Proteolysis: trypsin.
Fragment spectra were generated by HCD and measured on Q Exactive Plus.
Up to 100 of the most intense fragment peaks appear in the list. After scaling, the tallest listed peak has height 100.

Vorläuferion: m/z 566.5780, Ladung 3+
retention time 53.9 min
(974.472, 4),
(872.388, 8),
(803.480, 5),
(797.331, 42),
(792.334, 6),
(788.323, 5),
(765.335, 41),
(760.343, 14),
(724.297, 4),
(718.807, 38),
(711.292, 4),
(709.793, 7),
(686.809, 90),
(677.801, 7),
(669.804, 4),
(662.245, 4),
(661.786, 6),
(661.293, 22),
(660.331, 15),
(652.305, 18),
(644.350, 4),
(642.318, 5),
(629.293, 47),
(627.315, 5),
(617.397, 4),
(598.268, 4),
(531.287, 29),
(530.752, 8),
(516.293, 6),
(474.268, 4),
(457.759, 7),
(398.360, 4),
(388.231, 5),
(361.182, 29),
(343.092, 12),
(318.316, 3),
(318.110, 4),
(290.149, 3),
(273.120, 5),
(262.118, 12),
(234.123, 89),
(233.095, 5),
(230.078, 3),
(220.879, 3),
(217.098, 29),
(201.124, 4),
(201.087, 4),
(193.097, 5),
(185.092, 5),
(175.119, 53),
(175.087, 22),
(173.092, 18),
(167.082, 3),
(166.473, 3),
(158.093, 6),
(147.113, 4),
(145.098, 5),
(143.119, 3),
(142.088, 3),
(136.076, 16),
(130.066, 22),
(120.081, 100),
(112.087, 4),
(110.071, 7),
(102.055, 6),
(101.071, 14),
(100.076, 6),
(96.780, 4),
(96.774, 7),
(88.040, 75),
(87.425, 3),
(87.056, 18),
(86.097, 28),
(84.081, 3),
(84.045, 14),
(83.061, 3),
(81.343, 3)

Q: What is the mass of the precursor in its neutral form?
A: Subtract 1.00728 from the m/z and multiply the result by 3: 1696.712 Da.

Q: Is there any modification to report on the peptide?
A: Yes. To report: oxidation on M5.

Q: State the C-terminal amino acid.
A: The residue is arginine (R).

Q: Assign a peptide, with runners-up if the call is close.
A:
  NFDNM(ox)REDEGLADR, probability 0.99

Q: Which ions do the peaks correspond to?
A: y1+ 175.12; y2+ 290.15; y3+ 361.18; y4+ 474.27; y5+ 531.29; y6+ 660.33; y9++ 530.75; y11++ 661.29; y12++ 718.81; y13++ 792.33; b2+ 262.12; y1-NH3+ 158.09; y2-NH3+ 273.12; y6-H2O+ 642.32; y11-CH4SO++ 629.29; y12-CH4SO++ 686.81; y12-H2O++ 709.79; y13-CH4SO++ 760.34; a1+ 87.06; a2+ 234.12; DN internal 230.08; imm. E-H2O 84.05; imm. L/I 86.10; imm. D 88.04; imm. E 102.06; imm. R-NH3 112.09; imm. F 120.08